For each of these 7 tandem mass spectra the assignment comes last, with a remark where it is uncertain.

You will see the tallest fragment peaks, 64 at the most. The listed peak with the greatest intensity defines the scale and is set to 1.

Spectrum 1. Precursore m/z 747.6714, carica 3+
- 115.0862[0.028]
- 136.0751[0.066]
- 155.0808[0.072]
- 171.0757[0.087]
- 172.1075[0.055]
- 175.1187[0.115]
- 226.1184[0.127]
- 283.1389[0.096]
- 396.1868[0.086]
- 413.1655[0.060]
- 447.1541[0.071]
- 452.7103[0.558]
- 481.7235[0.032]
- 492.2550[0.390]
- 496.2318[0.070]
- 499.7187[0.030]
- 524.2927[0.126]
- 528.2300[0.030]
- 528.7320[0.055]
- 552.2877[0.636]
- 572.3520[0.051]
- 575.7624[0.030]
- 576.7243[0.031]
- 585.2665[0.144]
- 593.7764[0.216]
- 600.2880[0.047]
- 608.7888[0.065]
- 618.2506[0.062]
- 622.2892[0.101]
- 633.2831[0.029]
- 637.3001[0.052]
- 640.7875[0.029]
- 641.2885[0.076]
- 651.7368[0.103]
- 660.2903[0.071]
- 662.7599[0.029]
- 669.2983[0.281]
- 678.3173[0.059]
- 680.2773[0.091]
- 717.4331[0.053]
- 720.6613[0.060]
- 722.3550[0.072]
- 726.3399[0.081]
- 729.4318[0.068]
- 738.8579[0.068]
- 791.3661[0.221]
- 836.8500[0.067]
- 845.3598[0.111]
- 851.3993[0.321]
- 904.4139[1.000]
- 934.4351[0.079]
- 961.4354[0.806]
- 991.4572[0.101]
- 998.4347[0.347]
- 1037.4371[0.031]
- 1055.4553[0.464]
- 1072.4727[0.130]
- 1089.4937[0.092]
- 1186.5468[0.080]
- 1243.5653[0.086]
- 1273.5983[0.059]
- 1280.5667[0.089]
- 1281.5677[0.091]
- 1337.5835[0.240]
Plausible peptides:
* RGPP(ox)GAP(ox)GEM(ox)GPQGP(ox)P(ox)GEP(ox)GFR - leaning
Labelled peaks: y8 904.4139; y9 961.4354; b6 552.2877; y8²⁺ 452.7103; b11 1055.4553; y4 492.2550; b10 998.4347; b9 851.3993; b14²⁺ 669.2983; b14 1337.5835; y7 791.3661; y11²⁺ 593.7764; y11-NH3²⁺ 585.2665; y10-NH3 1072.4727; PQ internal 226.1184; a6 524.2927; y1 175.1187; y16²⁺ 845.3598; b11-CH4SO 991.4572; y12²⁺ 622.2892; GPQ internal 283.1389; y10 1089.4937; b13 M+1 1281.5677; b13 1280.5667; P(ox)G internal 171.0757; y12 1243.5653; y7²⁺ 396.1868; precursor-CH4SO³⁺ 726.3399; y11 1186.5468; b10-CH4SO 934.4351; b8 722.3550; GP internal 155.0808; b14-H2O²⁺ 660.2903; P(ox)GEM(ox) internal 447.1541; y16-NH3²⁺ 836.8500; P(ox)P(ox)GE internal 413.1655; y6 678.3173; b11-H2O 1037.4371; b10²⁺ 499.7187; b11²⁺ 528.2300; b13²⁺ 640.7875

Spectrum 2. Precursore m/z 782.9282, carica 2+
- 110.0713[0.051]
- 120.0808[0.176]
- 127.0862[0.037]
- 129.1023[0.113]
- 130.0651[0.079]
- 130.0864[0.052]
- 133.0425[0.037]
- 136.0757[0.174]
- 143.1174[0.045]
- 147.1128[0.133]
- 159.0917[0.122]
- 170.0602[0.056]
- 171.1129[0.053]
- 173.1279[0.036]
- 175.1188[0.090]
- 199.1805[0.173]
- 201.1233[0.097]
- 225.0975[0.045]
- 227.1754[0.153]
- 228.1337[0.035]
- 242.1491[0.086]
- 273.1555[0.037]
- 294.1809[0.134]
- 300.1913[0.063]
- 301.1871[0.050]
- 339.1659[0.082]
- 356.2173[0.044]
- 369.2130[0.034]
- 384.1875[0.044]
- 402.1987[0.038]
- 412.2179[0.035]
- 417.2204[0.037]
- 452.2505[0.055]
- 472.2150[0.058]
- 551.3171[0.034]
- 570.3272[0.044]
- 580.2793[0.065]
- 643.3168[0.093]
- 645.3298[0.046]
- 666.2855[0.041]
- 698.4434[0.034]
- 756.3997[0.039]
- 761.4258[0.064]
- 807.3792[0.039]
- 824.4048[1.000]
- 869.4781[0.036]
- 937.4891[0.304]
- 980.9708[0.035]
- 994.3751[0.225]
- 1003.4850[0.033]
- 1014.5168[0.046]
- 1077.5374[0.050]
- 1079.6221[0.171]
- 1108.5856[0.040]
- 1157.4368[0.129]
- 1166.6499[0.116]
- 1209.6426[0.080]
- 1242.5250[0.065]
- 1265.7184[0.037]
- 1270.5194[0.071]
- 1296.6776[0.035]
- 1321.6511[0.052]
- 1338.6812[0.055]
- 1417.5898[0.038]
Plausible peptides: no confident match

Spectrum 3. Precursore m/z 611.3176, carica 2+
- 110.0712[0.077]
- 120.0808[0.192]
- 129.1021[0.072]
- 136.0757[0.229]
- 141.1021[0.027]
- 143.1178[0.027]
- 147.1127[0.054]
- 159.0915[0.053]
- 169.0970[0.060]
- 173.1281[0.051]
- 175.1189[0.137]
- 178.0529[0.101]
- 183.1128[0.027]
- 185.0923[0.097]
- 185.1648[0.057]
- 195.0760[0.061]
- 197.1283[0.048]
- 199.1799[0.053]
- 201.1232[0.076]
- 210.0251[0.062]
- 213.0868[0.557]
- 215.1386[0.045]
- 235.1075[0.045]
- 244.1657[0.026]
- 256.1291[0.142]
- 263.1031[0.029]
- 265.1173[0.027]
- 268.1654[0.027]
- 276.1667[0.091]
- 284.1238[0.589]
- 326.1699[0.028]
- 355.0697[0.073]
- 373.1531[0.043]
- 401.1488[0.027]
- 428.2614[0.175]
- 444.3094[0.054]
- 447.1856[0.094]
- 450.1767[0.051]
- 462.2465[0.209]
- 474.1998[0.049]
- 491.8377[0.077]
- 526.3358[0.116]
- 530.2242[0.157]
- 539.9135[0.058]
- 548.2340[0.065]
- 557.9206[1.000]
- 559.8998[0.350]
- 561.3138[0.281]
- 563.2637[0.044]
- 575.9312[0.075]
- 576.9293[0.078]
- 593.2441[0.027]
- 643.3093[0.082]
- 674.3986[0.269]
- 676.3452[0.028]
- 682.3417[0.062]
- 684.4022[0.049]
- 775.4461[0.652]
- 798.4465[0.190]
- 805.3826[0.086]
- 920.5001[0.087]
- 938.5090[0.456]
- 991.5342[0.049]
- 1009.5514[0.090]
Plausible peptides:
* (fo)-SPAYTLVWTR - tentative
* S(fo)PAYTLVWTR - doubtful
Positional isomers that this scan does not fully resolve.
Labelled peaks under the best match: y6 775.4461; b3 284.1238; b2 213.0868; y7 938.5090; y4 561.3138; y5 674.3986; Y immonium 136.0757; y3 462.2465; b5-H2O 530.2242; a3 256.1291; y1 175.1189; a2 185.0923; b4 447.1856; y2 276.1667; y8 1009.5514; y7-H2O 920.5001; b6-H2O 643.3093; b5 548.2340; b2-H2O 195.0760; PA internal 169.0970; W immonium 159.0915; y8-H2O 991.5342; TL-H2O internal 197.1283; AY internal 235.1075; TL internal 215.1386; PA-CO internal 141.1021; YT internal 265.1173

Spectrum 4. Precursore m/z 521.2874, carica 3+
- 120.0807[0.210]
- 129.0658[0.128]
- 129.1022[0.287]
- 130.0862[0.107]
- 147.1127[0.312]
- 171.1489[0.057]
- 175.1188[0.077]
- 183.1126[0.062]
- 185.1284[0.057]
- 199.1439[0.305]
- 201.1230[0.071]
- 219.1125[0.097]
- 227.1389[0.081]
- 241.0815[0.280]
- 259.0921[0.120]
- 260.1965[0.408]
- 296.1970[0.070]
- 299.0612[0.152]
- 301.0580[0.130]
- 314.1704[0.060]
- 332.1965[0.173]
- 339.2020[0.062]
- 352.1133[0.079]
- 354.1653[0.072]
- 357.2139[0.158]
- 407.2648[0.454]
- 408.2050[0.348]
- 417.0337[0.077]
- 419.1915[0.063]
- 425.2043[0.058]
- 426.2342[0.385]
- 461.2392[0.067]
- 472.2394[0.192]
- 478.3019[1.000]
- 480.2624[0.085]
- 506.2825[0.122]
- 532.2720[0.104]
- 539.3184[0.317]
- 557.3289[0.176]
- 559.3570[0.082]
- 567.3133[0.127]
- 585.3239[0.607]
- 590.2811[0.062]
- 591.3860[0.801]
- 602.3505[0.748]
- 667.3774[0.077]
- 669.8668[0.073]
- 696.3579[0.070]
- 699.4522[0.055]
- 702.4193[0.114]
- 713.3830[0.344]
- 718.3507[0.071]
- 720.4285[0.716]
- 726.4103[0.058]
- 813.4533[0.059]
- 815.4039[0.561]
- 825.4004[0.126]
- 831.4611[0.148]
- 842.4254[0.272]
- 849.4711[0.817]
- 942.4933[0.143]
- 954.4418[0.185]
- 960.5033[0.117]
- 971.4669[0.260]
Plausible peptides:
* KVES(fo)LQEEIAFLK - fairly confident
Precursor error: +0.3 ppm | Order not fixed by the main ion series: K1-E3
Labelled peaks: y4 478.3019; y7 849.4711; y5 591.3860; y6 720.4285; b5 585.3239; y3 407.2648; y2 260.1965; b6 713.3830; y1 147.1127; y1-H2O 129.1022; EE-H2O internal 241.0815; b7 842.4254; b8 971.4669; F immonium 120.0807; b4 472.2394; b8-NH3 954.4418; a5 557.3289; IAF internal 332.1965; b3 357.2139; y7-H2O 831.4611; b5-H2O 567.3133; b7-NH3 825.4004; EE internal 259.0921; y8-NH3 960.5033; y6-H2O 702.4193; y1-NH3 130.0862; AF internal 219.1125; y8-H2O²⁺ 480.2624; b6-NH3 696.3579; y5²⁺ 296.1970; EIAF internal 461.2392; b3-H2O 339.2020; EIA internal 314.1704; IA internal 185.1284

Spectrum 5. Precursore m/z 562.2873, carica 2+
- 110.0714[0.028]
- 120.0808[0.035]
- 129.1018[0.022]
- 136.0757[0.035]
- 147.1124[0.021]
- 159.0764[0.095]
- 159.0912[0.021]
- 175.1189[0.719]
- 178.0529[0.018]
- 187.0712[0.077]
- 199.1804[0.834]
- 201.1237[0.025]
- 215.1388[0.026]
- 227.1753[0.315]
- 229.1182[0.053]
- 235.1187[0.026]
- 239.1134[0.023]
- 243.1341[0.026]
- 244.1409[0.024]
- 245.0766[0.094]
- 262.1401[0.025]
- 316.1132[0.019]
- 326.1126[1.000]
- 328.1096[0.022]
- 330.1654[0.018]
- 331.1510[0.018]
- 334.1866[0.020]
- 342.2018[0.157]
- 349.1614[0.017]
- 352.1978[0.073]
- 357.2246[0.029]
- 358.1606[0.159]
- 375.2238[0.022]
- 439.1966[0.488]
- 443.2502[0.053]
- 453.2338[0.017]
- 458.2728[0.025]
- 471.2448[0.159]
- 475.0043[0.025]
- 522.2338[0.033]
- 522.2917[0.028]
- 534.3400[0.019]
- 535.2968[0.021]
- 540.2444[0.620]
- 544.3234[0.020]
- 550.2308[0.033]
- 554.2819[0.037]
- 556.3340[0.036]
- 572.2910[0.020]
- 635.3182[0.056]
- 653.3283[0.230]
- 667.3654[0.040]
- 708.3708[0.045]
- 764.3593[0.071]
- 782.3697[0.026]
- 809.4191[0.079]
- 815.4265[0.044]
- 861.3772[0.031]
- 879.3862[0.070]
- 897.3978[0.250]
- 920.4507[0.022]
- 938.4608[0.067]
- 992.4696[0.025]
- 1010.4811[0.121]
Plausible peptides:
* ILDELTLC(triox)R - fairly confident
Precursor error: +0.9 ppm | Order not fixed by the main ion series: none
Labelled peaks: y2 326.1126; a2 199.1804; y1 175.1189; y4 540.2444; y3 439.1966; b2 227.1753; y7 897.3978; y5 653.3283; LDE internal 358.1606; b4 471.2448; b3 342.2018; y8 1010.4811; DE internal 245.0766; y6-H2O 764.3593; y7-H2O 879.3862; y5-H2O 635.3182; LD internal 229.1182; a4 443.2502; b6-H2O 667.3654; y4-H2O 522.2338; EL internal 243.1341; y6 782.3697; LT internal 215.1388; LD-CO internal 201.1237; y8-H2O 992.4696; b4-H2O 453.2338

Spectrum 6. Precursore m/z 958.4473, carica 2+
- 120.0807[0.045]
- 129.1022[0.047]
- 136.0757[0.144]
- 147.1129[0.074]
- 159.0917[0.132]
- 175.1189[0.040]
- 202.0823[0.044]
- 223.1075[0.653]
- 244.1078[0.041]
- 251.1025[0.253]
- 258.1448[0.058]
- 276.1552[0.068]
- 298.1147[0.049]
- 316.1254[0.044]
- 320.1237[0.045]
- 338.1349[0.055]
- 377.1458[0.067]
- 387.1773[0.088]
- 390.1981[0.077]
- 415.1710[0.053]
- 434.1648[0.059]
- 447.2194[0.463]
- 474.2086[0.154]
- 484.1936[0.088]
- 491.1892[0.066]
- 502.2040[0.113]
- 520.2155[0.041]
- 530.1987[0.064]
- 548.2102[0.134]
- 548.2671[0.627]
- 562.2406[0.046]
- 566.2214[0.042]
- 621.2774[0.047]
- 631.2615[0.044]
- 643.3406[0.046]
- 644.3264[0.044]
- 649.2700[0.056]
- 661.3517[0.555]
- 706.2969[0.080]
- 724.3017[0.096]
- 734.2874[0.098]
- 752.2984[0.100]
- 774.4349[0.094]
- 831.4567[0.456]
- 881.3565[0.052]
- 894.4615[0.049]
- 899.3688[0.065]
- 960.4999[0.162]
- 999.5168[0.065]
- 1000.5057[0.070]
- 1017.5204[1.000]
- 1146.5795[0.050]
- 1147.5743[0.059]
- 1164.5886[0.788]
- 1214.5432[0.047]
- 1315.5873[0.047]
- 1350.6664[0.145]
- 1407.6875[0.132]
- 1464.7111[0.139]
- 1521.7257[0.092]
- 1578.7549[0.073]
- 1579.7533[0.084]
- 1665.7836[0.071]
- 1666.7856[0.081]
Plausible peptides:
* SYSGGGGWFGEGILTGNEK - confident
Precursor error: +2.7 ppm | Order not fixed by the main ion series: S1-Y2
Labelled peaks: y10 1017.5204; y11 1164.5886; a2 223.1075; y5 548.2671; y6 661.3517; y4 447.2194; y8 831.4567; b2 251.1025; y9 960.4999; y12 1350.6664; Y immonium 136.0757; y14 1464.7111; b7-H2O 548.2102; W immonium 159.0917; y13 1407.6875; b8 752.2984; b8-H2O 734.2874; a8 724.3017; y7 774.4349; y15 1521.7257; y16 M+1 1579.7533; y17 M+1 1666.7856; y3 390.1981; y1 147.1129; y16 1578.7549; y17 1665.7836; y2 276.1552; b4-H2O 377.1458; b6-H2O 491.1892; b9 899.3688; y10-H2O 999.5168; b5-H2O 434.1648; y11-H2O M+1 1147.5743; y2-H2O 258.1448; b3 338.1349; b9-H2O 881.3565; y11-H2O 1146.5795; y1-H2O 129.1022; y6-H2O 643.3406; F immonium 120.0807; b3-H2O 320.1237; y6-NH3 644.3264; SGG internal 202.0823; b7 566.2214; GW internal 244.1078; WFGE internal 520.2155

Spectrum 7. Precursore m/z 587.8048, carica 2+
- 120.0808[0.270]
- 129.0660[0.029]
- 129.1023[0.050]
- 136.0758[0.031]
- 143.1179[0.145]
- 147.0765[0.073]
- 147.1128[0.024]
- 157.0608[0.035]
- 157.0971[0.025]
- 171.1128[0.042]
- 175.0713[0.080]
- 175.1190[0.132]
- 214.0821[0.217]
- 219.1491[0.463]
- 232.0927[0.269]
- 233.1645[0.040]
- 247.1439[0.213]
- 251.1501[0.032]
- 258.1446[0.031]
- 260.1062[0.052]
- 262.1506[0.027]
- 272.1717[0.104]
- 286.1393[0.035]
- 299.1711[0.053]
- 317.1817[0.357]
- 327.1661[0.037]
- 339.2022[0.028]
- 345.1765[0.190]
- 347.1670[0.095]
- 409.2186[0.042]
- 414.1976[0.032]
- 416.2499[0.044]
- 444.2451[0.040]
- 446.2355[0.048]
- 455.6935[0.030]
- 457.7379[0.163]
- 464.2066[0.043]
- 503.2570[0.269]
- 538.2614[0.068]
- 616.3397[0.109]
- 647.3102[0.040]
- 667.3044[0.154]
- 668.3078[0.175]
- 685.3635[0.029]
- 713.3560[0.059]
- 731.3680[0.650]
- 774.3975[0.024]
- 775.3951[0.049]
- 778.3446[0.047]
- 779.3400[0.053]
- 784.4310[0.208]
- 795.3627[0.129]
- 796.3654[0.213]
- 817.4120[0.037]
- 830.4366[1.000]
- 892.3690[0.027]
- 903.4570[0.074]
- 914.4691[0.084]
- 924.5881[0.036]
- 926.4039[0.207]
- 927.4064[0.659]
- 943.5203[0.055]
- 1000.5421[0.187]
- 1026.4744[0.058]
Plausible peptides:
* SSGIVS(fo)LGVGDR - fairly confident
Precursor error: -3.3 ppm | Order not fixed by the main ion series: G10-D11
Labelled peaks: y8 830.4366; y7 731.3680; a4 317.1817; b3 232.0927; y5 503.2570; b3-H2O 214.0821; b4 345.1765; y10 1000.5421; GI-CO internal 143.1179; y1 175.1190; y6 616.3397; y3 347.1670; b2 175.0713; a2 147.0765; y7-H2O 713.3560; y9 943.5203; GV-CO internal 129.1023; y4 446.2355; a5 416.2499; GI internal 171.1128; b5 444.2451; b4-H2O 327.1661; b2-H2O 157.0608; S(fo)LG internal 286.1393; SGI internal 258.1446; GV internal 157.0971

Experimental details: Sample source (organism): Homo sapiens. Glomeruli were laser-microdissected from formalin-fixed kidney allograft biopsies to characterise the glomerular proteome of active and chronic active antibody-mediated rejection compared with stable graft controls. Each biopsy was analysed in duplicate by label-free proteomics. The proteins had been digested by trypsin. Mass spectrometer used: Orbitrap Fusion Lumos.